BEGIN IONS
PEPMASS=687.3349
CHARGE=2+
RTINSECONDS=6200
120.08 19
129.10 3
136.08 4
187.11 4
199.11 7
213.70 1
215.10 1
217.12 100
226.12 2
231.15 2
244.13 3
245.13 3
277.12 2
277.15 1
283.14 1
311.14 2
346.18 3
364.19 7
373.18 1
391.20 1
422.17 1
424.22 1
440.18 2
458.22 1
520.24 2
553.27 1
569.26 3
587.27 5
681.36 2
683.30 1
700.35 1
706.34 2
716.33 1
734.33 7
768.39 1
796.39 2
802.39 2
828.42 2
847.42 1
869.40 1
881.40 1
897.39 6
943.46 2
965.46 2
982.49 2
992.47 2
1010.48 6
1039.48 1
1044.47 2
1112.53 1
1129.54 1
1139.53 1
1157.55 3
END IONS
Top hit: DVDKEFYLFPT
Est. probability: 0.99
Other candidates: nothing close
Mods: none
Precursor error: +0.1 ppm
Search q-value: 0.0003
Organism: Homo sapiens
Order not shown by the fragments: D1-V2, D3-K4, P10-T11
Peaks accounted for:
imm F 120.08
imm Y 136.08
a2 187.11
y2-H2O 199.11
b2 215.10
y2 217.12
internal-DK 244.13
internal-FP 245.13
internal-EF 277.12
internal-YL 277.15
internal-FY-CO 283.14
internal-FY 311.14
y3-H2O 346.18
y3 364.19
internal-EFY-H2O 422.17
internal-FYL 424.22
internal-EFY 440.18
b4 458.22
internal-EFYL 553.27
b5-H2O 569.26
b5 587.27
a6 706.34
b6 734.33
a7 869.40
b7 897.39
a8 982.49
b8-H2O 992.47
b8 1010.48
b9 1157.55

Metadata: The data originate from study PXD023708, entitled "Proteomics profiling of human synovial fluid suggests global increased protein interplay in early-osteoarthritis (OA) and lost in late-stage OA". Species of origin: Homo sapiens. Recorded for this sample: material: synovial fluid; clinical group: knee osteoarthritis. The proteins were cleaved with trypsin. Instrument: Q Exactive HF-X; fragmentation: HCD.